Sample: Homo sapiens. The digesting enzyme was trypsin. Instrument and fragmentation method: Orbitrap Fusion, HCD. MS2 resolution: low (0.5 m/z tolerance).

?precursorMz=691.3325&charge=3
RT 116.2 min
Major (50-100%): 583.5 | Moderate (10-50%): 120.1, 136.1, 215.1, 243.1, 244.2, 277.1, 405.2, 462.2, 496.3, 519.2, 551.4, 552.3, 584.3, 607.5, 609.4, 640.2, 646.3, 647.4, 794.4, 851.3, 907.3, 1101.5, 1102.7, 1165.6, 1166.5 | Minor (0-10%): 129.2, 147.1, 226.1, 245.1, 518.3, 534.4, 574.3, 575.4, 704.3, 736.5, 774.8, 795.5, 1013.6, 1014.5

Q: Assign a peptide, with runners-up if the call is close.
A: IEFEQFLPM[+15.9949]M[+15.9949]QAISNNK (prob. 99%)

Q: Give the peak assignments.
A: 120.1 Imm-F, 147.1 y1, 215.1 a2, 243.1 b2, 244.2 y2-17, 462.2 y4, 519.2 b4, 574.3 y10-18^2, 583.5 y10^2, 640.2 y11^2, 646.3 y6, 794.4 b6, 795.5 b6+i, 907.3 b7, 1165.6 y10, 1166.5 y10+i

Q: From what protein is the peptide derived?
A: Myosin light chain 1/3, skeletal muscle isoform (MYL1, P05976), residues 108 to 124.

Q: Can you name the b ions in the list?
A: b2, b4, b6 and b7.